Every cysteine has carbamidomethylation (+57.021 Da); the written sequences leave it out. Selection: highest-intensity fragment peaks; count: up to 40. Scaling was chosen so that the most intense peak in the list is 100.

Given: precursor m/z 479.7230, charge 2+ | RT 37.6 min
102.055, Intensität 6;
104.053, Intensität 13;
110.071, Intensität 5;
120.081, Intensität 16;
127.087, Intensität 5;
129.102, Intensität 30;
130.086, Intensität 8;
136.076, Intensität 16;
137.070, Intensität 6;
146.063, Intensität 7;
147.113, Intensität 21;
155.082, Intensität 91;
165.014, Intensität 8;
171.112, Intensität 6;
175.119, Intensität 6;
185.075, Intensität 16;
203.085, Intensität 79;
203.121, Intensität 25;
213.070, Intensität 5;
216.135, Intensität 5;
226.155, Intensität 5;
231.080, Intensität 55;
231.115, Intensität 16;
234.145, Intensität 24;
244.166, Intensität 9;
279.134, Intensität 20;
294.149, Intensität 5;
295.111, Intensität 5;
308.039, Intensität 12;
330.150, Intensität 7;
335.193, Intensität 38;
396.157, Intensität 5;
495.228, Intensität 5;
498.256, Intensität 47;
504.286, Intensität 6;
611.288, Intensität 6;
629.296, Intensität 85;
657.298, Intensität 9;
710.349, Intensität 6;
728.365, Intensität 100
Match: [Acetyl]-GMVMYTSK
Probability: 99%
Molecular formula: C41H67N9O13S2
Calculated monoisotopic mass: 957.4300 Da
Cleavages seen: 6 of 7
Protein's organism: Homo sapiens
Stretches of unproven order: G1-M2
What each peak is: y(1)+ +K at 147.11, y(2)+ +S at 234.15, y(3)+ +T at 335.19, y(4)+ +Y at 498.26, y(5)+ +M at 629.30, y(6)+ +V at 728.37, b(2)+ +[Acetyl]-GM at 231.08, b(3)+ +V at 330.15, y(1)-H2O+ at 129.10, y(1)-NH3+ at 130.09, y(2)-H2O+ at 216.14, y(5)-H2O+ at 611.29, y(6)-H2O+ at 710.35, b(2)-H2O+ at 213.07, a(2)+ at 203.09, internal MV-CO at 203.12, internal MV at 231.12, internal MY at 295.11, internal MYT at 396.16, internal VMYT at 495.23, immonium M at 104.05, immonium Y at 136.08

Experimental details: Sampled organism(s): Homo sapiens. Digest: trypsin. Ion dissociation was performed by HCD.